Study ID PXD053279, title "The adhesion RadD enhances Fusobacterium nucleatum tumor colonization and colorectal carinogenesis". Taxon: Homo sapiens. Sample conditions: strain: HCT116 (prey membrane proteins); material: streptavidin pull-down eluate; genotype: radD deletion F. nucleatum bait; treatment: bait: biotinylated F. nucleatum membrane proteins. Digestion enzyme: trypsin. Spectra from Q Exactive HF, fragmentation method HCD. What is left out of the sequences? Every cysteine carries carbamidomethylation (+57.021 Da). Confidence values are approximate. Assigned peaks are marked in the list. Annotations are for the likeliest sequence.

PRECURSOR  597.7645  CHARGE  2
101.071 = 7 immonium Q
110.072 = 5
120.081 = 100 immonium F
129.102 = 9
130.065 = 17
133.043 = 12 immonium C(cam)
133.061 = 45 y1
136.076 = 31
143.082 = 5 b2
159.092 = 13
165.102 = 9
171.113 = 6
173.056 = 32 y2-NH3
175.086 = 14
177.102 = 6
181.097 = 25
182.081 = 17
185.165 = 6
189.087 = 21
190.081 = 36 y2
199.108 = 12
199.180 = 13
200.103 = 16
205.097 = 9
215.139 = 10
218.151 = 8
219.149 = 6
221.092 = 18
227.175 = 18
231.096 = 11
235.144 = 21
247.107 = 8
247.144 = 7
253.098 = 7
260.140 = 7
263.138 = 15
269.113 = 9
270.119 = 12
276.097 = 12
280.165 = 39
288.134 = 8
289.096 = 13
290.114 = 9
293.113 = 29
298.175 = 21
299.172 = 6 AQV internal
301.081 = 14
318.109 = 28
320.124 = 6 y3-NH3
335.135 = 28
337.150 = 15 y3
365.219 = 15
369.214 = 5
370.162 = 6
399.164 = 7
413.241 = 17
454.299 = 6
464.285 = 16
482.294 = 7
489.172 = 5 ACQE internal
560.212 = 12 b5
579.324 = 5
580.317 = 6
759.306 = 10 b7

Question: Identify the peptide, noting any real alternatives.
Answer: AACQEAQVFGN
Confidence: confident

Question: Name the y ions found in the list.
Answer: y1, y2 and y3.

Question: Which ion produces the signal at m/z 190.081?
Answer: Assignment for m/z 190.081: y2, i.e. the last 2 residues (GN), charge 1+.